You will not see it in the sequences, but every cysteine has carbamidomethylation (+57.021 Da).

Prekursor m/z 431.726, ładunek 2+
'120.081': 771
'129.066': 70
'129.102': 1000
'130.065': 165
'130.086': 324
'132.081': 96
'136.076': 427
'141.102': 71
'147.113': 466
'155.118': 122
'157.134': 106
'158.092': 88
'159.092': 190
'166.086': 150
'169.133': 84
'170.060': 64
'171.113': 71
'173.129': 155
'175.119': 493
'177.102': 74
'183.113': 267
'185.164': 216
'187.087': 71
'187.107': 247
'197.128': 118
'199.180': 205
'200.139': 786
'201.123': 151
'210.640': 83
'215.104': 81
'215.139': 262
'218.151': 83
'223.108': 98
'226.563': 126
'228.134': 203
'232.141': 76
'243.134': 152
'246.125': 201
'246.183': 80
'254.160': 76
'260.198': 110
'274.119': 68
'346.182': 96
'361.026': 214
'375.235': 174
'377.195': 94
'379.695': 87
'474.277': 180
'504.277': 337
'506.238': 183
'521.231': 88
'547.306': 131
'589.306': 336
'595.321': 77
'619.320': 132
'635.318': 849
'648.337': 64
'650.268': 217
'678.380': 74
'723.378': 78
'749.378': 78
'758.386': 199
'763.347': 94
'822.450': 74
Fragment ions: 635.32 y5, 200.14 a2, 175.12 y1, 504.28 y4, 228.13 b2, 375.24 y3, 158.09 y1-NH3
Suggested sequence: NLMESIR
Match confidence: probable
Could also be: -
PTMs: none | Explained intensity: 23% | Bond coverage: 4 of 6 | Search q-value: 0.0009 | Organism: Fervidobacterium pennivorans

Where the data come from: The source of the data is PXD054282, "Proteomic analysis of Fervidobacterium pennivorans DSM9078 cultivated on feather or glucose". Source species: Fervidobacterium pennivorans DSM 9078. The digest was prepared with trypsin. The instrument used was Orbitrap Exploris 480.